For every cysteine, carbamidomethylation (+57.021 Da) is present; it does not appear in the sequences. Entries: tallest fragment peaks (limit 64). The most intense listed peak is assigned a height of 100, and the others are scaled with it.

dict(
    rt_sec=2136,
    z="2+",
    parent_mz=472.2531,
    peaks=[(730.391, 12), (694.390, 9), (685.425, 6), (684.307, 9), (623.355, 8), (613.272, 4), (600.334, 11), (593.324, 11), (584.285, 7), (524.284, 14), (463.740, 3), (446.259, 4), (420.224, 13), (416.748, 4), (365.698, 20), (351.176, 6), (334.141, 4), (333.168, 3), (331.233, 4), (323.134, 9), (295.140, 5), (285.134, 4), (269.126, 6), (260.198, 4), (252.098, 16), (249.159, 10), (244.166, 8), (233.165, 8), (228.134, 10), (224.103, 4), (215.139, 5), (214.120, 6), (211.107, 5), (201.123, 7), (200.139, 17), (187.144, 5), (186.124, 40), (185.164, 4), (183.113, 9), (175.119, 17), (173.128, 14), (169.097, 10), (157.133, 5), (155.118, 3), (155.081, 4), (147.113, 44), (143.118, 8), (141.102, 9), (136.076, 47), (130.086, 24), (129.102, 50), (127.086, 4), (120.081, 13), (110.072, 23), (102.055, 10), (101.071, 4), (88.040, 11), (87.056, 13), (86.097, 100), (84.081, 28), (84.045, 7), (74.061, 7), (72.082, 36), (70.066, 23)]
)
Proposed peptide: NVHFDAIK
Match confidence: confident
Mods: none
Theoretical neutral mass: 942.4923 Da
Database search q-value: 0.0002
Precursor neutral mass: 942.492 Da
Stretches of unproven order: N1-V2
Marked peaks: 72.082 = V immonium; 84.081 = K-NH3 immonium; 86.097 = L/I immonium; 87.056 = a1; 88.040 = D immonium; 110.072 = H immonium; 120.081 = F immonium; 129.102 = y1-H2O; 130.086 = y1-NH3; 147.113 = y1; 186.124 = a2; 214.120 = b2; 260.198 = y2; 285.134 = int. HF; 331.233 = y3; 333.168 = b3-H2O; 334.141 = b6-NH3^2; 351.176 = b3; 365.698 = y6^2; 446.259 = y4; 463.740 = parent-NH3^2; 593.324 = y5; 613.272 = b5; 684.307 = b6; 730.391 = y6

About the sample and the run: The protease used was trypsin.